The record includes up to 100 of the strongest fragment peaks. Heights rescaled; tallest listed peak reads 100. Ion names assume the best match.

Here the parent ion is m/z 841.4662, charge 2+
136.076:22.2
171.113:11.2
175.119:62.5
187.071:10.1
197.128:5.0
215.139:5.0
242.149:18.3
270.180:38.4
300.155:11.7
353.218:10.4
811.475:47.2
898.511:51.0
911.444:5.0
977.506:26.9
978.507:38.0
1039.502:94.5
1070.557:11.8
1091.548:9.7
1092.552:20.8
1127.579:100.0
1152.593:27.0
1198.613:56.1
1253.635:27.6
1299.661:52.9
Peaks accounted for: b2 at 171.11, y1 at 175.12, LT-H2O internal at 197.13, LT internal at 215.14, b3 at 270.18, y8 at 811.48, y9 at 898.51, y11 at 1070.56, y12 at 1127.58, y13 at 1198.61, y14 at 1299.66
Leading candidate: IGVLTAGGDSPGLNAAIR (very high, 99%)
Calculated monoisotopic mass: 1680.9159 Da; Error: +1.2 ppm; Explained intensity: 58%; Bond coverage: 9 of 17; Order taken from the database: I1-G2, G8-D9, P11-I17

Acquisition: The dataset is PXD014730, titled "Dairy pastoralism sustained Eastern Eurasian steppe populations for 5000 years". Conditions of this sample: organism: Homo sapiens (ancient); material: dental calculus; extract: demineralized, SP3 protein extraction. Digestion enzyme: trypsin. The measurements were made on Q Exactive.